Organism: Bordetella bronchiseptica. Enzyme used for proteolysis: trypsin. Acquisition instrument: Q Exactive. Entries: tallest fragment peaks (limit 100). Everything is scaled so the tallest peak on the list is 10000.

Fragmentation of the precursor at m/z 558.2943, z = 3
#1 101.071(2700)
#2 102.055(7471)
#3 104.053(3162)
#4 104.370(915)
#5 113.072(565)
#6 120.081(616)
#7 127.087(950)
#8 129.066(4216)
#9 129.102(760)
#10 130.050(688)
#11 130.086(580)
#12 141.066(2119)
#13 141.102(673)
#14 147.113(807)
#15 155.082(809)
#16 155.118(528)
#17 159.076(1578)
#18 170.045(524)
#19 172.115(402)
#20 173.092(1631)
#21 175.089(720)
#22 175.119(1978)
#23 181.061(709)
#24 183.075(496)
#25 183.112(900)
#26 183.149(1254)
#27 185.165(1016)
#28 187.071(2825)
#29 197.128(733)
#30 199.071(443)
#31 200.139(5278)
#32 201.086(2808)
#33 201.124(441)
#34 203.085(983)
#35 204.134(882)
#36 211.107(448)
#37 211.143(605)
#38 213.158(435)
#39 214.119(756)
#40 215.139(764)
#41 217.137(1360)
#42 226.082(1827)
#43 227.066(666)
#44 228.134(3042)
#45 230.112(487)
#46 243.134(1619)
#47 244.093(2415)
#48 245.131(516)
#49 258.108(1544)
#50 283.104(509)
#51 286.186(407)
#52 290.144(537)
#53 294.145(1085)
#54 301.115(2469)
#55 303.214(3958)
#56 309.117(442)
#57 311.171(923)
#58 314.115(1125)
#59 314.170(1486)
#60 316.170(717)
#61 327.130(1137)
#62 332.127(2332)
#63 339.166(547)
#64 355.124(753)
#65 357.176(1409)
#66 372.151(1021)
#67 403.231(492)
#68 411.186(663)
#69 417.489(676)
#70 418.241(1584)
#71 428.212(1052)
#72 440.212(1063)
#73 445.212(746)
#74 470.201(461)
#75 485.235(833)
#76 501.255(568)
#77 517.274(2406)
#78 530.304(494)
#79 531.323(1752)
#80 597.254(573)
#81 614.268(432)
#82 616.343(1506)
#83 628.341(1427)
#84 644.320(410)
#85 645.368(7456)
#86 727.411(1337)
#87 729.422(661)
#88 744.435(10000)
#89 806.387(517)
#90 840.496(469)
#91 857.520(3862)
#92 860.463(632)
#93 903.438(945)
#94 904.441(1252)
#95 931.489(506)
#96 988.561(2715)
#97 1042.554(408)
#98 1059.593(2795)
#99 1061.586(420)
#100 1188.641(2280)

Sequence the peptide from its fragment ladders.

A neutral mass of 1671.861 Da follows from the precursor at m/z 558.2943 with charge 3+.

Here is the y series, read from the C-terminus and starting from water plus a proton (19.018):
y1 147.113: +128.095 = K
y2 303.214: +156.101 = R
y3 418.241: +115.027 = D
y4 531.323: +113.082 = L/I
y5 645.368: +114.045 = N
y6 744.435: +99.067 = V
y7 857.520: +113.085 = L/I
y8 988.561: +131.041 = M
y9 1059.593: +71.032 = A
y10 1188.641: +129.048 = E
The whole peptide (MH+) lies 484.23 above the last y ion, matching an unread stretch

Stepping through the b ions from the N-terminus, beginning from a proton (1.007):
b ion 129.066: +128.059 = a gap that may be Q, or A + G (this step gives no order)
b ion 258.108: +129.042 = E
b ion 372.151: +114.043 = N
b ion 485.235: +113.084 = L/I

Putting the steps together: <128.059>ENLEAMLVNLDRK. This is not a full sequence. L stands for leucine or isoleucine, which have the same mass.

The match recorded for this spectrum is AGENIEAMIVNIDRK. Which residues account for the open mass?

- AG: calculated 128.059, observed 128.059
Peptide mass: 1671.861 Da (calculated).

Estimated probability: 99%
Identified fragments: {"101.071": "a2", "102.055": "imm(E)", "104.053": "imm(M)", "129.066": "b2", "129.102": "y1-H2O", "130.086": "y1-NH3", "147.113": "y1", "159.076": "int GE-CO", "173.092": "int EA-CO", "175.089": "int AM-CO", "183.075": "int EA-H2O", "185.165": "int IV-CO", "187.071": "int GE", "200.139": "int NI-CO", "201.086": "int EA", "203.085": "int AM", "213.158": "int IV", "214.119": "int VN", "215.139": "int IE-CO", "217.137": "int MI-CO", "226.082": "int EN-H2O", "228.134": "int NI", "230.112": "a3", "243.134": "int IE", "244.093": "int EN", "245.131": "int MI", "258.108": "b3", "283.104": "int GEN-H2O", "286.186": "y2-NH3", "301.115": "int GEN", "303.214": "y2", "314.115": "int EAM-H2O", "314.170": "int IEA", "316.170": "int AMI", "332.127": "int EAM", "339.166": "int ENI-H2O", "355.124": "b4-NH3", "357.176": "int ENI", "372.151": "b4", "418.241": "y3", "428.212": "int NIEA", "445.212": "int IEAM", "485.235": "b5", "530.304": "y9++", "531.323": "y4", "597.254": "b6-NH3", "628.341": "y5-NH3", "645.368": "y5", "727.411": "y6-NH3", "744.435": "y6", "840.496": "y7-NH3", "857.520": "y7", "988.561": "y8", "1059.593": "y9", "1188.641": "y10"}